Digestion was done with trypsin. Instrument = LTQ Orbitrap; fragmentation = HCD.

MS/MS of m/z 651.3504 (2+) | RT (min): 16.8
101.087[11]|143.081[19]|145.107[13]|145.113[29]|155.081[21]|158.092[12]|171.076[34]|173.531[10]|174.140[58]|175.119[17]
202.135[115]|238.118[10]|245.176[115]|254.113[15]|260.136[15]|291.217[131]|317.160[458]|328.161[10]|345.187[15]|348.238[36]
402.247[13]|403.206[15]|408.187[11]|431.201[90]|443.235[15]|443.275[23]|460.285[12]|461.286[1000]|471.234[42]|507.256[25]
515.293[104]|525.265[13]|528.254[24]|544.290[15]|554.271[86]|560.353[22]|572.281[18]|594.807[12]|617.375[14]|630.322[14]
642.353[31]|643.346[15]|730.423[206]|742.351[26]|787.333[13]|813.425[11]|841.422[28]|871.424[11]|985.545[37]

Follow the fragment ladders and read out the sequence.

At charge 2+, a precursor m/z of 651.3504 gives a neutral mass of 1300.686 Da.

We read the y series from the C-terminus, starting from water plus a proton (19.018):
y1 291.217: +272.199 = K(+144.10)
y2 348.238: +57.021 = G
y3 461.286: +113.048 = P(+15.99)
y4 560.353: +99.067 = V
y5 617.375: +57.022 = G
y6 730.423: +113.048 = P(+15.99)
y ion 985.545: +255.122 = an unresolved gap
From the last y ion to the whole peptide (MH+): 316.15 = a gap, perhaps D + G, after taking off the terminal +144.10

b fragments, read from the N-terminus, starting with one proton (1.007):
b2 317.160: +316.153 = a gap, perhaps D + G, after taking off the terminal +144.10
b4 471.234: +154.074 = a gap, perhaps G + P
b5 572.281: +101.047 = T
b ion 742.351: +170.070 = an unresolved gap
b ion 841.422: +99.071 = V
From the end of the b ladder to the whole peptide (MH+, less water): 442.26 = an unresolved gap

The steps fix <gap 316.153><gap 154.074>TP[Oxidation]GVP[Oxidation]GK[iTRAQ4plex], where a mass stands for residues that they leave open.

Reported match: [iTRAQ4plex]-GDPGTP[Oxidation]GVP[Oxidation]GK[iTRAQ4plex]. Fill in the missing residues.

Gap 316.153 -> [iTRAQ4plex]-GD (316.150)
Gap 154.074 -> PG (154.074)
Peptide mass: 1300.687 Da (calculated).

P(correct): 0.90
Annotation:
143.08 → internal P[Oxidation]G-CO
155.08 → internal PG
171.08 → internal P[Oxidation]G
291.22 → y1
317.16 → b2
348.24 → y2
443.24 → a4
443.28 → y3-H2O
461.29 → y3
471.23 → b4
525.27 → internal PGTP[Oxidation]GV
544.29 → a5
554.27 → b5-H2O
560.35 → y4
572.28 → b5
617.38 → y5
642.35 → precursor-H2O++
730.42 → y6
742.35 → b7
813.43 → a8
841.42 → b8
985.55 → y9